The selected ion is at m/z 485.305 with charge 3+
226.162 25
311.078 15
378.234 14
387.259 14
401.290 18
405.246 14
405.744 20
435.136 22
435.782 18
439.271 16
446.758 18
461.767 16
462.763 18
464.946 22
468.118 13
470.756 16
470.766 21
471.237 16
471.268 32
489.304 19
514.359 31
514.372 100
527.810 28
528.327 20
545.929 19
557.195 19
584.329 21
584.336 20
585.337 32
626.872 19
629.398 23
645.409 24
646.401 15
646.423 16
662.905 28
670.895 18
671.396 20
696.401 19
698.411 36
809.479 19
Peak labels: 401.290 [y3]; 514.372 [y4]; 645.409 [y5]; 387.259 [y6++]; 435.782 [y7++]; 670.895 [y11++]; 584.329 [b5]; 809.479 [b7]; 405.246 [b7++]; 470.766 [b8++]; 626.872 [y10-NH3++]; 461.767 [b8-H2O++]; 671.396 [y11++ isotope]
Best match: LARWGPKMLLLR
Estimated confidence: 0.90
Mods: none
Elemental formula: C68H116N20O13S
Calculated mass: 1452.8751 Da
Precursor neutral mass: 1452.893 Da

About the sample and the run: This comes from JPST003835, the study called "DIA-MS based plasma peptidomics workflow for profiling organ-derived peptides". Sampled organism(s): Mus musculus. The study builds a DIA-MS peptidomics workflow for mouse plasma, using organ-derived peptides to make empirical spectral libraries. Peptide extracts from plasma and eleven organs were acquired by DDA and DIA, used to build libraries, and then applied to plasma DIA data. Sample details: material: liver; extract: endogenous peptide extract. Sample preparation did not include digestion with a protease. Note that the instrument was timsTOF HT.